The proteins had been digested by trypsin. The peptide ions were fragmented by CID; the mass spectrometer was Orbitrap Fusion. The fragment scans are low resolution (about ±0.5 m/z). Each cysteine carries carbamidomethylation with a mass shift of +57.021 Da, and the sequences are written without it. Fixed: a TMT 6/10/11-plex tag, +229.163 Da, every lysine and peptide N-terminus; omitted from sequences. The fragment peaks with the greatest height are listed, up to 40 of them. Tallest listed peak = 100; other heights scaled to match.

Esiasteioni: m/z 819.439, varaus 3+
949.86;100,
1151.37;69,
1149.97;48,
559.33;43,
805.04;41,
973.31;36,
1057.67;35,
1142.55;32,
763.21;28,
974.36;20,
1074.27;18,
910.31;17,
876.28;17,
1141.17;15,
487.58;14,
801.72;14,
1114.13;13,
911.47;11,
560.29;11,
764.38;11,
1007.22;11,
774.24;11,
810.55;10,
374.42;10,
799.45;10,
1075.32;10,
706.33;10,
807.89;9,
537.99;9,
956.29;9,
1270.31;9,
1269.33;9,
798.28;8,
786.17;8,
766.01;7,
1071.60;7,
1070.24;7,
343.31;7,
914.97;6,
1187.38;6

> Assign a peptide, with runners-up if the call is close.
LTDFGFCAQITPEQSKR
Match confidence: very strong

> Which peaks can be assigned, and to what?
b1 at 343.31; b3 or y12-H2O(3+) at 559.33; b4 at 706.33; b5 at 763.21; b5 13C at 764.38; y11(2+) at 774.24; y5 at 876.28; b6 at 910.31; b6 13C at 911.47; y14(2+) at 949.86; y6-NH3 at 956.29; y6 at 973.31; y6 13C at 974.36; y15(2+) at 1007.22; y16(2+) at 1057.67; b7 at 1070.24; y7 at 1074.27; y7 13C at 1075.32; b8 or b16(2+) at 1141.17; y8 at 1187.38; b9 at 1269.33